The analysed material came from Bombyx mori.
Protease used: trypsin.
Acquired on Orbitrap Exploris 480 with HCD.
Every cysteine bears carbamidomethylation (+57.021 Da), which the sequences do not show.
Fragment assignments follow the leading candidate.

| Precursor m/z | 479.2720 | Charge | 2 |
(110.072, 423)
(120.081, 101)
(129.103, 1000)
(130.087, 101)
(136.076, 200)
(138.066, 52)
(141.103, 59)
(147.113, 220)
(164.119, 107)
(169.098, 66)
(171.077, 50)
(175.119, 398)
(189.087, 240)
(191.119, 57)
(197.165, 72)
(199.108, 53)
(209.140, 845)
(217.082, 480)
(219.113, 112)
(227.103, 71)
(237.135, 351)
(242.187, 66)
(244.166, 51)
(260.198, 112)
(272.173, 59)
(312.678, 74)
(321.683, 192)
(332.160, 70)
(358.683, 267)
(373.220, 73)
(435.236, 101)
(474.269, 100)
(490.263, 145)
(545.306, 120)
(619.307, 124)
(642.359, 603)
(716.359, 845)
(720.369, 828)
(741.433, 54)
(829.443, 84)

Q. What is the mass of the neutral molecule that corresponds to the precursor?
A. 956.529 Da; that is (m/z − 1.00728) times 2.

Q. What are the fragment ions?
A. 175.119 y1 +R, 490.263 y4 +VSE, 619.307 y5 +E, 716.359 y6 +P, 358.683 y6 2+, 829.443 y7 +L, 242.187 b2 +KL

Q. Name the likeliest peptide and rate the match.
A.
  KLPEVSER, probability 0.99
Likely interfering peptide: SEVPATPTR/2 at m/z 479.25, with 217.082 b2, 373.220 y3, 474.269 y4, 545.306 y5, 642.359 y6